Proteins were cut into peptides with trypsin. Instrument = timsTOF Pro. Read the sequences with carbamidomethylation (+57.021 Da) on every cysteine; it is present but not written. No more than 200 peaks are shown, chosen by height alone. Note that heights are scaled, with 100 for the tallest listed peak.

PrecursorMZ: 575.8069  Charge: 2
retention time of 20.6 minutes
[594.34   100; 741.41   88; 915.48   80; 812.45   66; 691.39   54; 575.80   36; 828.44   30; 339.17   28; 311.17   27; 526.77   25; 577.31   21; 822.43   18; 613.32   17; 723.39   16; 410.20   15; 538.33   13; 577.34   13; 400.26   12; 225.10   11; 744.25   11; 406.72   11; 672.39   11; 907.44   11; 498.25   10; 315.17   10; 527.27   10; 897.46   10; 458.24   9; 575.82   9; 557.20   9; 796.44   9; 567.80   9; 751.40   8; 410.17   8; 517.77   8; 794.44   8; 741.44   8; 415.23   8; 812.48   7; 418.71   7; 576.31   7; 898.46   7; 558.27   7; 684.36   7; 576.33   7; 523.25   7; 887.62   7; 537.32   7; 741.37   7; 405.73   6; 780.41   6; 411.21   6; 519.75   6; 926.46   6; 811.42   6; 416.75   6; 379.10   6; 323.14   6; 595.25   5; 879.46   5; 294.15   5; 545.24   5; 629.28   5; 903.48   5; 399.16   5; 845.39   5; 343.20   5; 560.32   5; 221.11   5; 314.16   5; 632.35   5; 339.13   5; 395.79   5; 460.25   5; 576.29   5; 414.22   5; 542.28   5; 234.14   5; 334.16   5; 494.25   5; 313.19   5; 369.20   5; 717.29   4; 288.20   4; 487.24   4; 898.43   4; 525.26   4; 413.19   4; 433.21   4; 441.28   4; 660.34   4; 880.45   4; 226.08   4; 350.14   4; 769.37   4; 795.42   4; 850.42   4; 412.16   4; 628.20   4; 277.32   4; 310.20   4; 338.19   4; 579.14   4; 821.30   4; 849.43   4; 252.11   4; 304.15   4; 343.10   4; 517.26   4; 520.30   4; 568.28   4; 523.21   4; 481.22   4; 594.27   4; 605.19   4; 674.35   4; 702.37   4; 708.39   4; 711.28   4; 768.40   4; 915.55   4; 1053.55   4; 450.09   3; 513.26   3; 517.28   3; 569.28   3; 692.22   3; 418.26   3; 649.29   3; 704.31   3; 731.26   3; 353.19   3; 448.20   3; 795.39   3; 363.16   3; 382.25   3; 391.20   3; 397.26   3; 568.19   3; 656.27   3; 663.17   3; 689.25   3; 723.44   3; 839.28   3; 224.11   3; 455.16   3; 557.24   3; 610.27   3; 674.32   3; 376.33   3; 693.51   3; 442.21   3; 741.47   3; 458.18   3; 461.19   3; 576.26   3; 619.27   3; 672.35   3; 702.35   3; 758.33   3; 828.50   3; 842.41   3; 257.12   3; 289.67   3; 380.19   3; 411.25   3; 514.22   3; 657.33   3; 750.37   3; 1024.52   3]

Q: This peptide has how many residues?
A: Peptide length = 10 residues.

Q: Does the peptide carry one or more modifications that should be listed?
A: Reportable modification: yes; cyclisation to pyroglutamate on the N-terminus.

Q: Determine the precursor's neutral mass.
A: Subtract 1.00728 from the m/z and multiply the result by 2: 1149.599 Da.

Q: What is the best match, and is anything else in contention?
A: (pyro)-QNIAFGHRPK (firm, 99%)

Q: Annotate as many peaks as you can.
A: 400.26 is y3 | 537.32 is y4 | 594.34 is y5 | 741.41 is y6 | 812.45 is y7 | 226.08 is b2 | 339.17 is b3 | 410.20 is b4 | 907.44 is b8 | 382.25 is y3-H2O | 520.30 is y4-NH3 | 795.42 is y7-NH3 | 494.25 is b9-NH3^2 | 311.17 is a3 | 879.46 is a8 | 575.80 is p^2 | 413.19 is int. AFGH | 498.25 is int. FGHR | 411.21 is b4 isotope

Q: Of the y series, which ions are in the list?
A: y3, y4, y5, y6 and y7.

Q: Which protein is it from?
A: Transcobalamin-2-like (LOC113049414, A0A6P6K905, Carassius auratus), residues 135 to 144; number of other genes with the same peptide: 10.

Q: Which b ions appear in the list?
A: b2, b3, b4 and b8.